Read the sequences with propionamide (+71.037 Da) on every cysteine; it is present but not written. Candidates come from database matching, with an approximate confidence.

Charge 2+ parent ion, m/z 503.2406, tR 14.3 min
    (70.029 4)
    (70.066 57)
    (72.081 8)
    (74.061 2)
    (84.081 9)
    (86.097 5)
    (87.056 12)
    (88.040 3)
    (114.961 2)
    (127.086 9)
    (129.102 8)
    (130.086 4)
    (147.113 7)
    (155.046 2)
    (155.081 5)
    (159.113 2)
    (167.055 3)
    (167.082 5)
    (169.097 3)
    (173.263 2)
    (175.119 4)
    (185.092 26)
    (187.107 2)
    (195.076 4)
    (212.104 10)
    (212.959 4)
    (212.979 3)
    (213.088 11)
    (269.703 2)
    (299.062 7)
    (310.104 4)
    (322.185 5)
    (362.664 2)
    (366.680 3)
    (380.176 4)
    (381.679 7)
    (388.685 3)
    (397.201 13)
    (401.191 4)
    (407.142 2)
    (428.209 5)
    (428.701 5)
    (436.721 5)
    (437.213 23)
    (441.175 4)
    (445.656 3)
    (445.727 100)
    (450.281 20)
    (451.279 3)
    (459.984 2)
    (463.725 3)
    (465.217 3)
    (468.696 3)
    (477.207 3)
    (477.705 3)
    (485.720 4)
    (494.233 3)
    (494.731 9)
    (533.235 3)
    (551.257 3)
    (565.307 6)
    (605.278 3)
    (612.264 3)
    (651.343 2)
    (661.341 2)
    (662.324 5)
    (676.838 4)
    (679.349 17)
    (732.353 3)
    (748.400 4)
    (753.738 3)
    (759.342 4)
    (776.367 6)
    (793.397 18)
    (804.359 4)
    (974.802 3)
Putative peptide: DPNNDFRK
Chance of being right: 0.99
Mods: none
Theoretical neutral mass: 1004.4676 Da
Backbone bonds with an ion: 6 of 7
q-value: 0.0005
Precursor neutral mass: 1004.467 Da
Residues whose order the peaks leave open: F6-R7
Peaks accounted for: 70.066 -> P immonium; 84.081 -> K-17 immonium; 87.056 -> N immonium; 88.040 -> a1; 129.102 -> y1-18; 130.086 -> y1-17; 147.113 -> y1; 185.092 -> a2; 195.076 -> b2-18; 212.104 -> PN internal; 213.088 -> b2; 310.104 -> b3-17; 388.685 -> y6-17^2; 397.201 -> y6^2; 436.721 -> y7-18^2; 437.213 -> y7-17^2; 441.175 -> b4; 445.727 -> y7^2; 450.281 -> y3; 494.233 -> precursor-18^2; 494.731 -> precursor-17^2; 565.307 -> y4; 661.341 -> y5-18; 662.324 -> y5-17; 679.349 -> y5; 776.367 -> y6-17; 793.397 -> y6

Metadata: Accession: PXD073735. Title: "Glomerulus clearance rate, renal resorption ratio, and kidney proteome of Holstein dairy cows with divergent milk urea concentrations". In terms of species, the sample is from Bos taurus. Sample details: strain: German Holstein; material: kidney cortex and medulla; medium: total mixed ration, 15% crude protein. Protease: trypsin. Spectrometer: Q Exactive HF.